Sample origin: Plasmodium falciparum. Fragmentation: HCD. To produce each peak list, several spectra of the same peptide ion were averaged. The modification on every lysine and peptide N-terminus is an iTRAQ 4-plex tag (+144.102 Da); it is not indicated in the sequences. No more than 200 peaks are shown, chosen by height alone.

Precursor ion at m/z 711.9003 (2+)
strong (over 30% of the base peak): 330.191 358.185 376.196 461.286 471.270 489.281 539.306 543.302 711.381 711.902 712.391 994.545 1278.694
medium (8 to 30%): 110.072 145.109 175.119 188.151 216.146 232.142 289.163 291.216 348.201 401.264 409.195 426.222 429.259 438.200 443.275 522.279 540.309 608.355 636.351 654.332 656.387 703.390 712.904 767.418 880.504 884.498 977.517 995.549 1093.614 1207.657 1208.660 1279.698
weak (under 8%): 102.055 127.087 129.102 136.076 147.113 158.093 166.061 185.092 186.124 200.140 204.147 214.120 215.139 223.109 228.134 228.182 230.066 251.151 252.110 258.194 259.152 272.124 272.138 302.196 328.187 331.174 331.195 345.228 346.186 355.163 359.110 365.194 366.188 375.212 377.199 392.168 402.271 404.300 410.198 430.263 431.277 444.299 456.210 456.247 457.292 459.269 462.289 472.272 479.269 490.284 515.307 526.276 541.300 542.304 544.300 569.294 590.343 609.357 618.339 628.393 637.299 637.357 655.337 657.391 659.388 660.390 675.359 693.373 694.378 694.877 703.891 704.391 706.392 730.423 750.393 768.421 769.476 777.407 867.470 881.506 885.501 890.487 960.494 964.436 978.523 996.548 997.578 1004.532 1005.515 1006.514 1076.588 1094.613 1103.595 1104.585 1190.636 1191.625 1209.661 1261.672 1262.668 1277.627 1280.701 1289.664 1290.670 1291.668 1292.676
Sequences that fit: {"ANVNILDIHNR": "99%"}
Modified residues: only the fixed ones | Theoretical neutral mass: 1421.7861 Da | Share of listed intensity explained: 53% | Residues the ladder does not order: none
Ion assignments: immonium H (110.072) | cleaved tag (145.109) | y1-17 (158.093) | y1 (175.119) | internal-NV-28 (186.124) | a1 (188.151) | internal-NI-28 (200.140) | internal-NV (214.120) | b1 (216.146) | internal-NI (228.134) | internal-IH (251.151) | internal-HN (252.110) | y2-17 (272.138) | y2 (289.163) | a2 (302.196) | b2 (330.191) | b2 iso1 (331.195) | internal-IHN (365.194) | a3 (401.264) | a3 iso1 (402.271) | y3-17 (409.195) | y3-17 iso1 (410.198) | y3 (426.222) | b3 (429.259) | b3 iso1 (430.263) | internal-NILD (456.247) | internal-LDIH (479.269) | a4 (515.307) | y4-17 (522.279) | b4-17 (526.276) | y4 (539.306) | y4 iso1 (540.309) | b4 (543.302) | b4 iso1 (544.300) | a5 (628.393) | y5 (654.332) | y5 iso1 (655.337) | b5 (656.387) | b5 iso1 (657.391) | p-17(2+) (703.390) | p-17(2+) iso1 (703.891) | p-17(2+) iso2 (704.391) | p(2+) (711.902) | p(2+) iso1 (712.391) | p(2+) iso2 (712.904) | y6-17 (750.393) | y6 (767.418) | y6 iso1 (768.421) | b6 (769.476) | b7-17 (867.470) | y7 (880.504) | y7 iso1 (881.506) | b7 (884.498) | b7 iso1 (885.501) | y8-17 (977.517) | y8-17 iso1 (978.523) | y8 (994.545) | y8 iso1 (995.549) | y8 iso2 (996.548) | b8 (997.578) | y9-17 (1076.588) | y9 (1093.614) | y9 iso1 (1094.613) | y10-17 (1190.636) | y10-17 iso1 (1191.625) | y10 (1207.657) | y10 iso1 (1208.660) | y10 iso2 (1209.661)